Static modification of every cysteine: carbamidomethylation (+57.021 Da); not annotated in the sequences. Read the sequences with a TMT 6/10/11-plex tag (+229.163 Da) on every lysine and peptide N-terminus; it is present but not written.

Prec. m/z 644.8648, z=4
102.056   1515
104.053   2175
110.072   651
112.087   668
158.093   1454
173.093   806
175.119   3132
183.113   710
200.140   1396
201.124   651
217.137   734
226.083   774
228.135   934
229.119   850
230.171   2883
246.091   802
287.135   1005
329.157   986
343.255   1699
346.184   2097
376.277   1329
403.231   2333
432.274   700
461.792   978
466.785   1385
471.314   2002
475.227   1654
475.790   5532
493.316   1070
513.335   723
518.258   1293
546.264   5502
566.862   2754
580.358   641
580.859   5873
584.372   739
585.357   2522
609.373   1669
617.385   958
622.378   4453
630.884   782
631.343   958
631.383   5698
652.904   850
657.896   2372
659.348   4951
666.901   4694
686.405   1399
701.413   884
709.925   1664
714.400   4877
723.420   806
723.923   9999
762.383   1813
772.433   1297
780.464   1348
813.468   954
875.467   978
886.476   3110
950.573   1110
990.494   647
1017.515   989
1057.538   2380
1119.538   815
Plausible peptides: {"EKFSPLTANLMNLLAENGR": 0.99}
Modified residues: only the fixed ones
Cleavages seen: 14 of 18
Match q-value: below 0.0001
From protein: ATP synthase peripheral stalk subunit OSCP, mitochondrial (Atp5po, Q9DB20)
Location: 99-117
Protein's organism: Mus musculus
Measured neutral mass: 2575.430 Da
Residues the ladder does not order: E1-F3, P5-L6, N17-G18
Ion assignments: b9^2+ (723.923) | b6^2+ (580.859) | b7^2+ (631.383) | b4^2+ (475.790) | y5 (546.264) | y6 (659.348) | b8^2+ (666.901) | b7-H2O^2+ (622.378) | y1 (175.119) | y8 (886.476) | tag ion (230.171) | b8-H2O^2+ (657.896) | imm M (104.053) | y3 (346.184) | y4 (475.227) | imm E (102.056) | y1-NH3 (158.093) | int NL-CO (200.140) | b4-H2O^2+ (466.785) | b10^2+ (780.464) | y7 (772.433) | b4 (950.573) | int TAN (287.135) | y9 (1017.515) | y3-NH3 (329.157) | int NL (228.135) | int TA (173.093) | int MN (246.091) | b3^2+ (432.274) | imm R-NH3 (112.087)

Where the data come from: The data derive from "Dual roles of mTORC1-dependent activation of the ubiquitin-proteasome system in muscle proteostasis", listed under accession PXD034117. Sample: Mus musculus. Sample details: material: skeletal muscle. The digest was prepared with trypsin. Analysis was carried out on Q Exactive HF.